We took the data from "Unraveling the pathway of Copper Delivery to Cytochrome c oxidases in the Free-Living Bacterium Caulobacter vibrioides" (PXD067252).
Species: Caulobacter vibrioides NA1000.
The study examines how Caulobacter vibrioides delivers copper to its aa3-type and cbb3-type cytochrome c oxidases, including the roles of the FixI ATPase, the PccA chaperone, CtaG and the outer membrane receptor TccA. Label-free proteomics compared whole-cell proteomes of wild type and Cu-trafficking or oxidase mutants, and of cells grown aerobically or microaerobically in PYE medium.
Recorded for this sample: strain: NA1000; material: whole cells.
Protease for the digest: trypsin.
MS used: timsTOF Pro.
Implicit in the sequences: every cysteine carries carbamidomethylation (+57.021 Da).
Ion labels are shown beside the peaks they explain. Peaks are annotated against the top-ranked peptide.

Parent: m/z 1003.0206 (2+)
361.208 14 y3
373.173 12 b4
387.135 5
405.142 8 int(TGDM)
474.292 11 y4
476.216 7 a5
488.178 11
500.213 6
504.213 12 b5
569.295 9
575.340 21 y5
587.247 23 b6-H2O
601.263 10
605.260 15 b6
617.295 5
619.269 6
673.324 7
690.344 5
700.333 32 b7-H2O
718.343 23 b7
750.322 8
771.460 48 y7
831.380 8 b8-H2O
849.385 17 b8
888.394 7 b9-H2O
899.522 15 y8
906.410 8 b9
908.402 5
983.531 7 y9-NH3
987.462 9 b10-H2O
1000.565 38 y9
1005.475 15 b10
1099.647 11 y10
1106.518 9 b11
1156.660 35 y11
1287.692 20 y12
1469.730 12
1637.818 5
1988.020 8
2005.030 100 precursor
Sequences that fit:
* VTGDMTIMGVTQPVTLDVK (very high, 99%)
Modified residues: none
Elemental formula: C86H149N21O29S2
Precursor mass error: -0.3 ppm
Cleavages seen: 12 of 18
Species: Caulobacter vibrioides